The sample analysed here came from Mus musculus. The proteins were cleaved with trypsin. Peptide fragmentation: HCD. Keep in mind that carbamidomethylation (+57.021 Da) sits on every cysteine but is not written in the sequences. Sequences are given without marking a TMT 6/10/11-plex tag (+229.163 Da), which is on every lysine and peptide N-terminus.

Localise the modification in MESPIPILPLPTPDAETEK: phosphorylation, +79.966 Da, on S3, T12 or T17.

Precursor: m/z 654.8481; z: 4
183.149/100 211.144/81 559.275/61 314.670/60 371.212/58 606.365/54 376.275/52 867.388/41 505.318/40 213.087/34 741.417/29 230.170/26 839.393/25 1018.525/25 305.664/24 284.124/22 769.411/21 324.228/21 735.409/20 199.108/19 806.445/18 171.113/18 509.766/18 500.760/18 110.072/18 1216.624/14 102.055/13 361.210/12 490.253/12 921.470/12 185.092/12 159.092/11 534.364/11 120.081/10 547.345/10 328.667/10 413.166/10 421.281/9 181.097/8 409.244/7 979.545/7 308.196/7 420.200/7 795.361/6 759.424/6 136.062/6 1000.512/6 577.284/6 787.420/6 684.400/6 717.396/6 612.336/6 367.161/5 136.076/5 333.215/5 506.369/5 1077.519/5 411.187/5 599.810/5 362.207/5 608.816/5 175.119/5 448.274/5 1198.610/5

site: S3 | peptide: MES[Phospho]PIPILPLPTPDAETEK. A fit to b5 at 867.388, b7 at 1077.519 and y9 at 1216.624 is obtained with S3 and not with T12. Take y3 at 606.365, b5 at 867.388 and y7 at 1018.525: this evidence fits S3 and not T17.

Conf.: 99%
Ions assigned: 559.275 = b3-H3PO4; 606.365 = y3; 376.275 = y1; 867.388 = b5; 505.318 = y2; 230.170 = tag ion; 839.393 = a5; 1018.525 = y7; 284.124 = PDA internal; 769.411 = b5-H3PO4; 324.228 = IPI internal; 735.409 = y4; 806.445 = y5; 509.766 = y7^2; 500.760 = y7-H2O^2; 1216.624 = y9; 102.055 = E immonium; 361.210 = b1; 490.253 = b2; 921.470 = y6; 534.364 = PIPIL internal; 413.166 = PDAE internal; 421.281 = PIPI internal; 409.244 = PLPT internal; 979.545 = b7-H3PO4; 308.196 = PIP internal; 1000.512 = y7-H2O; 717.396 = y4-H2O; 333.215 = a1; 1077.519 = b7; 411.187 = PTPD internal; 599.810 = y9-H2O^2; 608.816 = y9^2; 1198.610 = y9-H2O